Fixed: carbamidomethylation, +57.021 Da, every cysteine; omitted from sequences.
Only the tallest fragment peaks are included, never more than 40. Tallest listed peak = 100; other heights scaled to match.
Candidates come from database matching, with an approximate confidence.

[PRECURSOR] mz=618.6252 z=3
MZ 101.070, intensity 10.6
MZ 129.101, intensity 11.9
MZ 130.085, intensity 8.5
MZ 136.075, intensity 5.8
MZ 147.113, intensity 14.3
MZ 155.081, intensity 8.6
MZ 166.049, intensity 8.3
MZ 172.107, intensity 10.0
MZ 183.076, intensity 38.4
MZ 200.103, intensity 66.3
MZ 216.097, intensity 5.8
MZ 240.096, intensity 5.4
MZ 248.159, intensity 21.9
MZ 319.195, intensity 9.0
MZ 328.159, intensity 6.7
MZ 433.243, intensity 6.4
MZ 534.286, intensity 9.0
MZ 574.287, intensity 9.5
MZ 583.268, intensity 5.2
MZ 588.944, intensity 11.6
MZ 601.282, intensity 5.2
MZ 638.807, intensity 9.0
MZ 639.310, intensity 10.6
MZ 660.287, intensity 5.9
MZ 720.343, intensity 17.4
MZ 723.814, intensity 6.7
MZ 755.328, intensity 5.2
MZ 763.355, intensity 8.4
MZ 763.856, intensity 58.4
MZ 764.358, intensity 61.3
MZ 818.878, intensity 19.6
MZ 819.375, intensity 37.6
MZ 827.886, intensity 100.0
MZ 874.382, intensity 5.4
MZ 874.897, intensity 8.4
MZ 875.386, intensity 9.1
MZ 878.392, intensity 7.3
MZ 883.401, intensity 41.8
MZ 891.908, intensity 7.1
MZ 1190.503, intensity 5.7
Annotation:
| m/z | ion |
|---|---|
| 147.113 | y1 +K |
| 248.159 | y2 +T |
| 319.195 | y3 +A |
| 433.243 | y4 +N |
| 534.286 | y5 +T |
| 763.355 | y7 +ND |
| 878.392 | y8 +D |
| 574.287 | y10²⁺ +RL |
| 638.807 | y11²⁺ +E |
| 720.343 | y12²⁺ +Y |
| 763.856 | y13²⁺ +S |
| 827.886 | y14²⁺ +Q |
| 891.908 | y15²⁺ +Q |
| 200.103 | b2 +AQ |
| 328.159 | b3 +Q |
| 129.101 | y1-H2O |
| 130.085 | y1-NH3 |
| 818.878 | y14-H2O²⁺ |
| 819.375 | y14-NH3²⁺ |
| 883.401 | y15-NH3²⁺ |
| 183.076 | b2-NH3 |
| 172.107 | a2 |
| 216.097 | int QS |
| 101.070 | imm(Q) |
| 136.075 | imm(Y) |
| 639.310 | y11²⁺+i |
| 764.358 | y13²⁺+i |
Ranking:
#1 AQQSYERLDNDTNATK 0.99
Modifications: none
Calculated monoisotopic mass: 1852.8551 Da
Error: -0.7 ppm
Intensity explained: 87%
Cleavages seen: 13 of 15
From protein: Formin-binding protein 1-like (FNBP1L, Q5T0N5)
Protein positions: 150-165
Measured neutral mass: 1852.854 Da

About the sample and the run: The sample analysed here came from Homo sapiens. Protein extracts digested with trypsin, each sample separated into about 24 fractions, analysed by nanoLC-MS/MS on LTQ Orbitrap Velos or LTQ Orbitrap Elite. Enzyme used for proteolysis: trypsin. The fragmentation method was HCD.